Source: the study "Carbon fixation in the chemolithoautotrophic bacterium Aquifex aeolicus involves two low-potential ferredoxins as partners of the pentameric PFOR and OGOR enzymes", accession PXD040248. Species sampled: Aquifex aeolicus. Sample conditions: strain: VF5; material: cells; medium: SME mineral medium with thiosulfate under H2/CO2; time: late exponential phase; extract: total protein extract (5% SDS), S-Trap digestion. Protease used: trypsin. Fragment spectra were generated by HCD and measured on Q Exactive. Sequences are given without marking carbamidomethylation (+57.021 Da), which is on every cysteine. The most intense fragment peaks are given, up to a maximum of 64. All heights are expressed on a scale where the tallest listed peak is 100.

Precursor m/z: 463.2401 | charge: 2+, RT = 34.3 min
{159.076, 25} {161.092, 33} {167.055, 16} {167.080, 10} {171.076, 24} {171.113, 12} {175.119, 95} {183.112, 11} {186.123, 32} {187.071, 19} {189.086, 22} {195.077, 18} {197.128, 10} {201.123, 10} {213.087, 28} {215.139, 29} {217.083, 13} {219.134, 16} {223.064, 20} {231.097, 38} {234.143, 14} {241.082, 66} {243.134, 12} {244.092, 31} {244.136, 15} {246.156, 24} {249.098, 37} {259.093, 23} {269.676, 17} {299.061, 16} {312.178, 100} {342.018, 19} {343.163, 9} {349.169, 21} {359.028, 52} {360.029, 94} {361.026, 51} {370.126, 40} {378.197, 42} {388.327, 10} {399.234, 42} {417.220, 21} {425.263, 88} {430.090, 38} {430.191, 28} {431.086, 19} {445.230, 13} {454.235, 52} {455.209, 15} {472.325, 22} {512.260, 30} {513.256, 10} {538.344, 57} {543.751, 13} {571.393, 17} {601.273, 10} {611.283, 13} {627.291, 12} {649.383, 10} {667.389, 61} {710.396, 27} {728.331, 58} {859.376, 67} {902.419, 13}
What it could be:
  EEELLHR	almost certain, 99%
Formula: C39H64N12O14
Theoretical neutral mass: 924.4665 Da
Precursor mass error: -0.9 ppm
Backbone bonds with an ion: 5 of 6
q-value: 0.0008
Neutral mass: 924.466 Da
Order not shown by the fragments: none
Peak labels:
312.178	y2
175.119	y1
425.263	y3
241.082	b2-H2O
667.389	y5
538.344	y4
454.235	p-H2O 2+
370.126	b3-H2O
231.097	a2
259.093	b2
269.676	y4 2+
649.383	y5-H2O